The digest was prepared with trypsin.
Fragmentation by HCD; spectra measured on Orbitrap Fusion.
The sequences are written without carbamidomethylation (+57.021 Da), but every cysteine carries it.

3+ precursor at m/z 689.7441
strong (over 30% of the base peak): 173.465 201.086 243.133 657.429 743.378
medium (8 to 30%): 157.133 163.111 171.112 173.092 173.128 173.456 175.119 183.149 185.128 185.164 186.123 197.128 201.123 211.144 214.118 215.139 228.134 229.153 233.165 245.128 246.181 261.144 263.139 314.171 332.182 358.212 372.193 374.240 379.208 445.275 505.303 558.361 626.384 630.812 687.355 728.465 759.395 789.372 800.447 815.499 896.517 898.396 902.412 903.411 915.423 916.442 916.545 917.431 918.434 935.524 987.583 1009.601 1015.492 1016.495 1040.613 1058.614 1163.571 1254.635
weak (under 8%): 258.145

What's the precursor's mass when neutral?
That works out to 2066.210 Da: (m/z − 1.00728) × 3.

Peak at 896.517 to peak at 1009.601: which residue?
The interval measures 113.084 and matches leucine or isoleucine (L/I), residue mass 113.084.

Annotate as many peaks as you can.
- y2, 246.181
- y4, 374.240
- y5, 445.275
- y6, 558.361
- y7, 657.429
- y8, 728.465
- y9, 815.499
- y10, 916.545
- y11, 987.583
- y12, 1058.614
- b2, 171.112
- b7, 626.384
- b10, 896.517
- b11, 1009.601
- y2-NH3, 229.153
- y12-H2O, 1040.613
- int GLG, 228.134
- int LGS, 258.145

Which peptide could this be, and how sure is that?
{"IGLGSVVVGNIAATSAVIAGAVK": "secure"}